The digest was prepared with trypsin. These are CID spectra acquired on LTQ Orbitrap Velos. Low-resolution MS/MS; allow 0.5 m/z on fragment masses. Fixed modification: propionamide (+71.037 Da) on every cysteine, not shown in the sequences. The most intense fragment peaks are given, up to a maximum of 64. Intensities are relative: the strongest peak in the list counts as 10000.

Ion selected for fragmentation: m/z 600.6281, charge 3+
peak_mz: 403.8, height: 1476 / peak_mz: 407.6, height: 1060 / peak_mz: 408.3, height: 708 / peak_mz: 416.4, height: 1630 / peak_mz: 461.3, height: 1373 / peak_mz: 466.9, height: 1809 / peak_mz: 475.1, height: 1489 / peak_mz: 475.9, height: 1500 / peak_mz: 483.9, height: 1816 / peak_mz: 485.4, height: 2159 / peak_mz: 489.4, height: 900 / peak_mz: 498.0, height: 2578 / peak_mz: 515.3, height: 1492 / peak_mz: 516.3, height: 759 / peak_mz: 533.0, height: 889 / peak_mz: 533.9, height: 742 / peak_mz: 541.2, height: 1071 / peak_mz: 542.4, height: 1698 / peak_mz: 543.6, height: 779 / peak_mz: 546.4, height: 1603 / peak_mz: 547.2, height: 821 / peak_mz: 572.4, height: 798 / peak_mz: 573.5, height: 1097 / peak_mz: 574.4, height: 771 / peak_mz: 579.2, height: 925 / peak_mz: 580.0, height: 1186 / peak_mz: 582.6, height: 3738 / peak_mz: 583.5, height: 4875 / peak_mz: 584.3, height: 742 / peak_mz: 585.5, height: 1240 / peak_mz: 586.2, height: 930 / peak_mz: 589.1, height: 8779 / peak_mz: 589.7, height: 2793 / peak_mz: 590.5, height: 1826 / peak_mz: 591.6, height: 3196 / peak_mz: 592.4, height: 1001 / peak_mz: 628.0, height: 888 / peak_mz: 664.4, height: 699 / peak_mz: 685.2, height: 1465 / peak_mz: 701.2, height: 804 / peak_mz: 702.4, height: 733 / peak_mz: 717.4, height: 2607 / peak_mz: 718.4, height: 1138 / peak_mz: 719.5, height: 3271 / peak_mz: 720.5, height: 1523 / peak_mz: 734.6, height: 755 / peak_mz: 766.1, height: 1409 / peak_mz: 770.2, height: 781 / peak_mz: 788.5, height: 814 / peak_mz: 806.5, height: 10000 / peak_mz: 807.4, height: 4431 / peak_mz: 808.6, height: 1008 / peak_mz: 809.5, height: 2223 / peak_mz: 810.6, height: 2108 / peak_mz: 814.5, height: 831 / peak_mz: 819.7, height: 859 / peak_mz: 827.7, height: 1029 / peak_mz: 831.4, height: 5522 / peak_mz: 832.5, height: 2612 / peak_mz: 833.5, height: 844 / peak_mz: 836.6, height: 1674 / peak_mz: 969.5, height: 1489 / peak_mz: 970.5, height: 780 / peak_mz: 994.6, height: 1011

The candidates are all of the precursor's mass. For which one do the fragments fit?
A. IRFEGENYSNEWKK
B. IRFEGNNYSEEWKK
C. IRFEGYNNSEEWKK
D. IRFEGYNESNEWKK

Answer: B

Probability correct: 0.99
Peak identities: 416.4 = b7^2, 461.3 = y3, 485.4 = y7^2, 498.0 = b8^2, 542.4 = y8^2, 546.4 = b4, 572.4 = y4-H2O, 590.5 = y4, 628.0 = y10^2, 717.4 = b6, 718.4 = b6 isotope, 719.5 = y5, 720.5 = y5 isotope, 766.1 = y12^2, 788.5 = y6-H2O, 806.5 = y6, 807.4 = y6 isotope, 827.7 = b13^2, 831.4 = b7, 832.5 = b7 isotope, 969.5 = y7, 970.5 = y7 isotope, 994.6 = b8